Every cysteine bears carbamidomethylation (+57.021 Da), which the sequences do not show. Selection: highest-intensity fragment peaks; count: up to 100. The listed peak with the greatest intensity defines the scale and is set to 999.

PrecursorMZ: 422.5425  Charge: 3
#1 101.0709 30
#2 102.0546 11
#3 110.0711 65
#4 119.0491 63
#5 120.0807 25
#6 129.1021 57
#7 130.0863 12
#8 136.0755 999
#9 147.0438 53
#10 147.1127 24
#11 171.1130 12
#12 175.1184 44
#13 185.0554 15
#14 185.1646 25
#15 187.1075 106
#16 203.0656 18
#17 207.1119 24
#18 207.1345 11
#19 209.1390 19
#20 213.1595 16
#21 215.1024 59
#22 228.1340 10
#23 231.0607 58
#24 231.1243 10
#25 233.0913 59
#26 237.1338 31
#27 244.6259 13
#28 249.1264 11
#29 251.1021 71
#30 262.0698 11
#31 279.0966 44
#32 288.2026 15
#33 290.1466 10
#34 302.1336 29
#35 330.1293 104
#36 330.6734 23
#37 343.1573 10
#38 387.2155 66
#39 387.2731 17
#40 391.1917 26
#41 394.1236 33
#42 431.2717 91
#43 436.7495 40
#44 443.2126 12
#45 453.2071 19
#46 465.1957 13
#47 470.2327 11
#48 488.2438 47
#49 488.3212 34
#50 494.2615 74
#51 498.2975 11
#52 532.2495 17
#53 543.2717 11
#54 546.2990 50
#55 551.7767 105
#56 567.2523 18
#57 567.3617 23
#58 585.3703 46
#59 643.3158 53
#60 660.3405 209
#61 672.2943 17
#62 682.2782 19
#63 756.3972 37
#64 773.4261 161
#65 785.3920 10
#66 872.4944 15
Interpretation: YDDVLNDQRK - 99%
Molecular formula: C53H84N16O20
Monoisotopic mass: 1264.6048 Da
Precursor neutral mass: 1264.606 Da
Residues the ladder does not order: Q8-R9
Peak identities: 147.1127 y1 | 431.2717 y3 | 546.2990 y4 | 660.3405 y5 | 330.6734 y5^2 | 773.4261 y6 | 387.2155 y6^2 | 872.4944 y7 | 436.7495 y7^2 | 494.2615 y8^2 | 551.7767 y9^2 | 279.0966 b2 | 394.1236 b3 | 129.1021 y1-H2O | 130.0863 y1-NH3 | 643.3158 y5-NH3 | 756.3972 y6-NH3 | 251.1021 a2 | 185.1646 int VL-CO | 187.1075 int DV-CO | 203.0656 int DD-CO | 213.1595 int VL | 215.1024 int DV | 228.1340 int LN | 231.0607 int DD | 330.1293 int DDV | 443.2126 int DDVL | 101.0709 Q immonium | 136.0755 Y immonium

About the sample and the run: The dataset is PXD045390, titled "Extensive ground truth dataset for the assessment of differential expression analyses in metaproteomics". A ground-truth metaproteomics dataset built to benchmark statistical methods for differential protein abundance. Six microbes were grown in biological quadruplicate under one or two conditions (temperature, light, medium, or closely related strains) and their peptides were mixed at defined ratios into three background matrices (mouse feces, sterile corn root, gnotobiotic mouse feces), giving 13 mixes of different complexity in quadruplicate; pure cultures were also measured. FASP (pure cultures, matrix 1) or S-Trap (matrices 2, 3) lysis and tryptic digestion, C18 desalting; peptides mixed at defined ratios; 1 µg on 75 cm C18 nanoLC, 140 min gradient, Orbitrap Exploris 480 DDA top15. Cleavage enzyme: trypsin. Instrument used: Orbitrap Exploris 480. Fragmentation used: HCD.